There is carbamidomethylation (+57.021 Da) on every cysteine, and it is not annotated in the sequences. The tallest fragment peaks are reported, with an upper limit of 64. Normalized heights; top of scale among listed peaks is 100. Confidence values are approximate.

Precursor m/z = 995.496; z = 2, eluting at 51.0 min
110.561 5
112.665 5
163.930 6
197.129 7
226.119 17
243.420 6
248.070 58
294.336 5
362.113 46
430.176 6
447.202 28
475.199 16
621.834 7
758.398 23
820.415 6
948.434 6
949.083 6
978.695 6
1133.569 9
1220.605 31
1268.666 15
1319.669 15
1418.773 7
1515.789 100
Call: SCNIPVVSGKECEEIIR, probability 0.90
Calculated monoisotopic mass: 1988.9659 Da | Intensity explained: 78% | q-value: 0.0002 | Precursor neutral mass: 1988.977 Da | Cleavage: one end was not made by the enzyme | Order not shown by the fragments: S1-C2, P5-V6, G9-K10, E11-R17
Annotation: 1515.789 y13+, 248.070 b2+, 362.113 b3+, 1220.605 y10+, 447.202 a4+, 758.398 y13++, 475.199 b4+, 1319.669 y11+, 1133.569 y9+, 197.129 internal-PV, 948.434 y7+

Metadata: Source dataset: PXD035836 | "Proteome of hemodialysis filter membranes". This sample is of Homo sapiens origin. Recorded for this sample: material: hemodialysis membrane eluate; clinical group: end stage renal disease; treatment: hemodialysis; extract: chaotropic buffer elution; time: day 5; method: Orbitrap Exploris 480 with FAIMS. Proteins were proteolysed with trypsin. Precursor fragmentation: HCD.